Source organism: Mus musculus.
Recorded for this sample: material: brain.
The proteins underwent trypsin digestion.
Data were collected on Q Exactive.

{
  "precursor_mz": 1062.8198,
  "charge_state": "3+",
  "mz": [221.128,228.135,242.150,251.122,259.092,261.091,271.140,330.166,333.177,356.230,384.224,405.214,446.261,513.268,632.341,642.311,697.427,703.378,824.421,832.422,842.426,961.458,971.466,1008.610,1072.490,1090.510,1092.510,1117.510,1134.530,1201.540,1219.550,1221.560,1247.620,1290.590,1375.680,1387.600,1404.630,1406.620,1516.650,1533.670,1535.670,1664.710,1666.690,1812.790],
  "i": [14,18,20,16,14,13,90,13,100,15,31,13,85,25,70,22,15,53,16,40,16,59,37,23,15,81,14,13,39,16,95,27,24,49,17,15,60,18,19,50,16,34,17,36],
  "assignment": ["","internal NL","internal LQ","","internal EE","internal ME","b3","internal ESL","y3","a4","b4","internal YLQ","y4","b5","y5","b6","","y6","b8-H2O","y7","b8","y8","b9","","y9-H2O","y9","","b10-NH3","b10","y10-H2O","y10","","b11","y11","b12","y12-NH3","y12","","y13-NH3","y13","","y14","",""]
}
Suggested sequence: GVNLEESLEYLQFMENAEEEEAWLGEK - firm, 99%
Chemical formula: C140H208N32O51S | Explained intensity: 87% | Bond coverage: 21 of 26 | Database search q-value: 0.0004 | Protein: Spectrin alpha chain, erythrocytic 1 (Spta1, P08032) | Organism: Mus musculus | Precursor neutral mass: 3185.438 Da | Stretches of unproven order: G1-N3, S7-L8, G25-K27